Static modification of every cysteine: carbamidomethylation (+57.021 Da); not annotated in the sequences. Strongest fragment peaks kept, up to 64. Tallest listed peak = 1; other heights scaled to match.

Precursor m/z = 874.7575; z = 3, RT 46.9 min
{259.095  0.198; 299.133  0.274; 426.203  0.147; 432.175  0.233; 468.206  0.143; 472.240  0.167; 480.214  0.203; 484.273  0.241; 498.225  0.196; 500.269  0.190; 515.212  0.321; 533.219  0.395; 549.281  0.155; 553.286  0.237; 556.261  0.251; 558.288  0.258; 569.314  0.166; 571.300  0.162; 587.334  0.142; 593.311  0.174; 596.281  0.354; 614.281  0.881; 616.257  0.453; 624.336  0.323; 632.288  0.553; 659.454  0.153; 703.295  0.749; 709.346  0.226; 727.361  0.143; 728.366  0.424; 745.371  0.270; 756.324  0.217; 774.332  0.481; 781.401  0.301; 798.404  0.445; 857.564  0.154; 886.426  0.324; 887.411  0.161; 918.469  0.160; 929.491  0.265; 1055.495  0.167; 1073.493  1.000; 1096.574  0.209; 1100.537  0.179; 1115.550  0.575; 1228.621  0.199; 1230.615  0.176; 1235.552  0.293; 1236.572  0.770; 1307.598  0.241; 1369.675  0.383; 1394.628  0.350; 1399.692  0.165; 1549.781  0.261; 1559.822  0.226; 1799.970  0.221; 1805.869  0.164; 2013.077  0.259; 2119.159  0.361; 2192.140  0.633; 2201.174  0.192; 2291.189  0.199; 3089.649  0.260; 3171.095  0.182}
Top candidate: STQDTVIALDALSAYWIASHTTEE - 99%
Formula: C115H176N28O42 | Explained intensity: 53% | Bonds covered: 14 of 23 | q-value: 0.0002 | Residues the ladder does not order: S1-D4, A8-L9, D10-A11, H20-E24
Assignments: 259.10 -> y2-H2O, 299.13 -> b3-H2O, 432.18 -> b4, 515.21 -> b5-H2O, 533.22 -> b5, 614.28 -> b6-H2O, 616.26 -> y5, 632.29 -> b6, 703.30 -> y6, 727.36 -> b7-H2O, 745.37 -> b7, 756.32 -> y7-H2O, 774.33 -> y7, 798.40 -> b8-H2O, 887.41 -> y8, 929.49 -> b9, 1055.50 -> y9-H2O, 1073.49 -> y9, 1115.55 -> b11, 1228.62 -> b12, 1236.57 -> y10, 1307.60 -> y11, 1369.68 -> b14-NH3, 1394.63 -> y12, 1549.78 -> b15

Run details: The origin of the sample is Homo sapiens. Proteins were cut into peptides with trypsin. The instrument in this experiment was maXis.